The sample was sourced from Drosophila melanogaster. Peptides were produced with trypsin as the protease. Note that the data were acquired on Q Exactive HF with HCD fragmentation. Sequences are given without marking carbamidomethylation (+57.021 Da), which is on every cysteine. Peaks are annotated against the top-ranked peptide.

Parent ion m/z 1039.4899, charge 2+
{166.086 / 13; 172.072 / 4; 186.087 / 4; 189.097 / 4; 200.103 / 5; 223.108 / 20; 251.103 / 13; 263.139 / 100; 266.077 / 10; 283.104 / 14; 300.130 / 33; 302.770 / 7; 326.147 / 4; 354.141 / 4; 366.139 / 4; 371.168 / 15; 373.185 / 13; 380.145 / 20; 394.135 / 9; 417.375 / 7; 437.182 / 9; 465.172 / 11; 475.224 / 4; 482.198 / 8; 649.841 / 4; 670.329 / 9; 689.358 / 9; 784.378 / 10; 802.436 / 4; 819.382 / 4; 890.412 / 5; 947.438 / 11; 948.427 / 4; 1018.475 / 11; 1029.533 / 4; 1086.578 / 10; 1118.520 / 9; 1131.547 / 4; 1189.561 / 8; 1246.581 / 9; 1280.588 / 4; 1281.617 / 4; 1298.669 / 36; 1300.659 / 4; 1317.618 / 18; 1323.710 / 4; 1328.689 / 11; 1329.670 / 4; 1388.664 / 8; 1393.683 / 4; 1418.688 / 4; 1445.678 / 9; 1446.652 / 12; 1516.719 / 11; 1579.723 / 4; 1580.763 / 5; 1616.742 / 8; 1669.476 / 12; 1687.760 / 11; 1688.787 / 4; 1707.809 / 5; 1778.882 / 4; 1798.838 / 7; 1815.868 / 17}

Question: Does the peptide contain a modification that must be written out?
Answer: None.

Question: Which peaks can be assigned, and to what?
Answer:
ion	m/z
y1	166.09
y2	263.14
y11	1280.59
y12	1393.68
y14	1579.72
y16	1707.81
y17	1778.88
b2	172.07
b3	300.13
b4	371.17
b14	1446.65
b16	1616.74
b17	1687.76
b18	1815.87
y3-H2O	373.19
b3-NH3	283.10
b4-NH3	354.14
b6-NH3	482.20
b18-NH3	1798.84
b19-NH3^2	948.43
internal-GQ	186.09
internal-QA	200.10

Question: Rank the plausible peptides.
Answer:
1. NGQAGAADLAYNHYGLAQPF	0.99

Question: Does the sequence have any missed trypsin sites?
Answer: None were missed.

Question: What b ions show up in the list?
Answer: b2, b3, b4, b14, b16, b17 and b18.